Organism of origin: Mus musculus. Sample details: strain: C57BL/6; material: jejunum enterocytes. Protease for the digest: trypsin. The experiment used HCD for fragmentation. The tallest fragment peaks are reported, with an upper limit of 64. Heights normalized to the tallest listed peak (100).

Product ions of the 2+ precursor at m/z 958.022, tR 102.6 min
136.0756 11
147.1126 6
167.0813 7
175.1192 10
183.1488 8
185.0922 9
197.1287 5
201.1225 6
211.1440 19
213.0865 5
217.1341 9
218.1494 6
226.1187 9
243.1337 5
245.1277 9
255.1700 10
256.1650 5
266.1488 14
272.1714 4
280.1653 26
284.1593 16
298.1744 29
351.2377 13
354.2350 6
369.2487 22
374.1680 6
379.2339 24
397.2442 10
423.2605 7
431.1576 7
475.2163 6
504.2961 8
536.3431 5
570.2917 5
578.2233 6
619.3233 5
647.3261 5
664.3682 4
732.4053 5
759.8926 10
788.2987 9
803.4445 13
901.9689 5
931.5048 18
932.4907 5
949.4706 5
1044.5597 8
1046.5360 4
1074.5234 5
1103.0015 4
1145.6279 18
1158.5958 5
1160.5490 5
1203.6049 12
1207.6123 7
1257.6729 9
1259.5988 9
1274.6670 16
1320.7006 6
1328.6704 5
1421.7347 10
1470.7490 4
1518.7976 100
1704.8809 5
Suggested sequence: LPSVPFETIQALDVVMR (firm, 99%)
PTMs: none; Share of listed intensity explained: 65%; Bonds covered: 12 of 16; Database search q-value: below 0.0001; Species: Mus musculus; Order not shown by the fragments: L1-P2, T8-I9, V14-M16
Interpreted peaks: y_13+ at 1518.80 | b_3+ at 298.17 | b_3-H2O+ at 280.17 | b_4-H2O+ at 379.23 | a_4+ at 369.25 | b_2+ at 211.14 | y_10+ at 1145.63 | y_8+ at 931.50 | y_11+ at 1274.67 | int. PSV at 284.16 | int. PSV-H2O at 266.15 | y_7+ at 803.44 | b_4+ at 397.24 | y_12+ at 1421.73 | y_13++ at 759.89 | y_1+ at 175.12 | int. PS at 185.09 | int. PF-CO at 217.13 | int. PF at 245.13 | y_4+ at 504.30 | a_2+ at 183.15 | int. PS-H2O at 167.08 | int. PFE at 374.17 | int. PFET at 475.22 | y_6+ at 732.41 | y_5+ at 619.32 | y_15+ at 1704.88 | int. VP at 197.13